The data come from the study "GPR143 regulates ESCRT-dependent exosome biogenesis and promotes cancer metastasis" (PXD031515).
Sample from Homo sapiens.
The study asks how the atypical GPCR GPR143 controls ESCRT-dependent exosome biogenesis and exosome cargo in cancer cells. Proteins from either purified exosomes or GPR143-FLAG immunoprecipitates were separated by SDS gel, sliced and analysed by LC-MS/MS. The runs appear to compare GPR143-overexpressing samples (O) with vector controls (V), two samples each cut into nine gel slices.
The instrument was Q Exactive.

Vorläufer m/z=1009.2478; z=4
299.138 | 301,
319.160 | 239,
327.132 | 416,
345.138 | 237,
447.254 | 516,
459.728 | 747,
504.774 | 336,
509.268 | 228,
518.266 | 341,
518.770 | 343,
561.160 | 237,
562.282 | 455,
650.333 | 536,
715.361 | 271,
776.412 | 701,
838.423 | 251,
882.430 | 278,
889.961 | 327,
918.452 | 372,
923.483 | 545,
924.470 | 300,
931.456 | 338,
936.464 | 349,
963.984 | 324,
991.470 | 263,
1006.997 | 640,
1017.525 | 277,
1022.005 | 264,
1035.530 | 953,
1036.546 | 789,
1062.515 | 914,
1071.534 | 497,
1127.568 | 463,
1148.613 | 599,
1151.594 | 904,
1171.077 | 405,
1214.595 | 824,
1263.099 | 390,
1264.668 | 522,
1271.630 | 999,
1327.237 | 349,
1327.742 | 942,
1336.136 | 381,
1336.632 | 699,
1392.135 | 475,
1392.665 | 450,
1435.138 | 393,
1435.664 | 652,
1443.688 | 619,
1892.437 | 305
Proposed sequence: FKM(+15.99)NIANTVISQENSSLQSM(+15.99)GTDQLLDLFTLDKDGK
Estimated confidence: confident
Modifications: oxidation on M3 and oxidation on M20 | Calculated monoisotopic mass: 4032.9660 Da | Mass error: -1.0 ppm | Share of listed intensity explained: 71% | Neutral mass: 4032.962 Da | Residues whose order the peaks leave open: F1-I5, A6-T8, S11-Q12, L17-Q18, S19-M20, G21-L25, D27-L28, T30-L31, D34-K36
Fragment ions: 1271.630 y_23 2+, 1035.530 b_9, 1062.515 y_19-NH3 2+, 1151.594 y_10, 1214.595 y_22 2+, 1036.546 b_9 M+1, 459.728 b_8-H2O 2+, 776.412 y_7, 1336.632 y_24 2+ M+1, 1006.997 y_18 2+, 1443.688 y_26 2+, 1148.613 b_10, 923.483 y_8, 650.333 b_5, 1264.668 y_11, 447.254 y_4, 1127.568 y_20 2+, 562.282 y_5, 327.132 SQE-H2O internal, 1171.077 y_21 2+, 1263.099 y_23-NH3 2+, 1336.136 y_24 2+, 918.452 b_8-H2O, 936.464 b_8, 518.770 b_9 2+ M+1, 518.266 b_9 2+, 889.961 y_16 2+, 882.430 b_16-NH3 2+, 1017.525 b_9-H2O, 319.160 y_3, 345.138 SQE internal, 509.268 b_9-H2O 2+